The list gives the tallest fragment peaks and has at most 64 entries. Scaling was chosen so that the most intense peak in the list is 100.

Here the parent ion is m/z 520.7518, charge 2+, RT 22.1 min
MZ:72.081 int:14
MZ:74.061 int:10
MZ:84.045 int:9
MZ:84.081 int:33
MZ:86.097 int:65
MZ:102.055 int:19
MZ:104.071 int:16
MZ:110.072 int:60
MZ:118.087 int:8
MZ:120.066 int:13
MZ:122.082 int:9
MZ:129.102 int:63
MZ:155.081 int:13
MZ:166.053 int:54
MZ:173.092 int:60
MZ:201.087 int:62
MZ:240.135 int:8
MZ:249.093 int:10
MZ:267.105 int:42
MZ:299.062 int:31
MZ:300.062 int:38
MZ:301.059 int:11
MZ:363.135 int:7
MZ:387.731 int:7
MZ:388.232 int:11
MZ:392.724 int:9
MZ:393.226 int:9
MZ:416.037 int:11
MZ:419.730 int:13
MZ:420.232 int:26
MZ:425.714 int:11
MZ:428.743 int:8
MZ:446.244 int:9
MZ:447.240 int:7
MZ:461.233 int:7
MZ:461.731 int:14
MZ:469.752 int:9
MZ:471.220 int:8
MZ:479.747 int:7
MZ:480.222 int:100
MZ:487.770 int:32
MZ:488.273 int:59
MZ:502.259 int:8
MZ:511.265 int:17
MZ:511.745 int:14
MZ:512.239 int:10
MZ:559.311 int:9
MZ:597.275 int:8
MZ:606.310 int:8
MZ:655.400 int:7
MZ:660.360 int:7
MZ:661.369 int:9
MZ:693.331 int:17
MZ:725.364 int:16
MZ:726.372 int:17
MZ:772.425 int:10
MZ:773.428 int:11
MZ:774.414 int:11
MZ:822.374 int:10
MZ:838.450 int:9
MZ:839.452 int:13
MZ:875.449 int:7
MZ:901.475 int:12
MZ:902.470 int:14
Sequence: KETSLTNTM[+15.9949] [secure]
Mass error: +3.3 ppm
Cleavages seen: 4 of 8
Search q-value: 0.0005
Measured neutral mass: 1039.489 Da
Order not shown by the fragments: K1-L5
Identified fragments: imm(L/I) at 86.097 | y1 at 166.053 | y2 at 267.105 | imm(K-NH3) at 84.081 | imm(E) at 102.055 | parent-H2O(2+) at 511.745 | b7 at 774.414 | y2-H2O at 249.093 | imm(T) at 74.061 | parent-NH3(2+) at 512.239 | b5 at 559.311 | imm(E-H2O) at 84.045 | b2-H2O at 240.135 | b6 at 660.360 | b8 at 875.449 | y3-H2O at 363.135

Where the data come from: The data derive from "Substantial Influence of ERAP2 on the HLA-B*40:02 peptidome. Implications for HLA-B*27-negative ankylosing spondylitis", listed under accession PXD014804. Sample from Homo sapiens. Sample conditions: strain: HMy2.C1R transfected with HLA-B*40:02; material: B lymphoblastoid cells; extract: HLA class I-bound peptides (W6/32 immunoaffinity, acid elution). Protease: none. MS instrument: Q Exactive | fragmentation: HCD.